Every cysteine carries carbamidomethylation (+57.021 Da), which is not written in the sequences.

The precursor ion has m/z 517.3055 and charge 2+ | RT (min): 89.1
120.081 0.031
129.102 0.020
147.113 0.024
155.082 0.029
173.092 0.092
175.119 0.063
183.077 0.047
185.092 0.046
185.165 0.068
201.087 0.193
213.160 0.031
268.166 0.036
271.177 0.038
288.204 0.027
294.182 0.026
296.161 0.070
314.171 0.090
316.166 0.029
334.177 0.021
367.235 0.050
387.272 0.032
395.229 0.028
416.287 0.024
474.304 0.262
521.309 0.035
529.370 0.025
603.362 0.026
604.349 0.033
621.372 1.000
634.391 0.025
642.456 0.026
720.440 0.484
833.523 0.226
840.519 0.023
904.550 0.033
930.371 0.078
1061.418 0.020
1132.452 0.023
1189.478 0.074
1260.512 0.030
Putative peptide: EALVFSVLR - 0.99
Mods: none
Formula: C48H80N12O13
Matched intensity: 82%
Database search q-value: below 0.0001
Precursor neutral mass: 1032.596 Da
Fragment matches:
175.119 y1
288.204 y2
387.272 y3
474.304 y4
621.372 y5
720.440 y6
833.523 y7
201.087 b2
314.171 b3
271.177 y2-NH3
603.362 y5-H2O
604.349 y5-NH3
183.077 b2-H2O
296.161 b3-H2O
395.229 b4-H2O
173.092 a2
185.165 int(LV-CO)
213.160 int(LV)
316.166 int(VFS-H2O)
334.177 int(VFS)
120.081 imm. F

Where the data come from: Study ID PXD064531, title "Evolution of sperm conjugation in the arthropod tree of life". Sample conditions: organism: Cuerna striata; material: spermatostyles (pooled from several males); extract: SDS-PAGE gel slice, in-gel tryptic digest; fraction: gel slice 4. The digesting enzyme was trypsin. MS instrument: Orbitrap Fusion Lumos.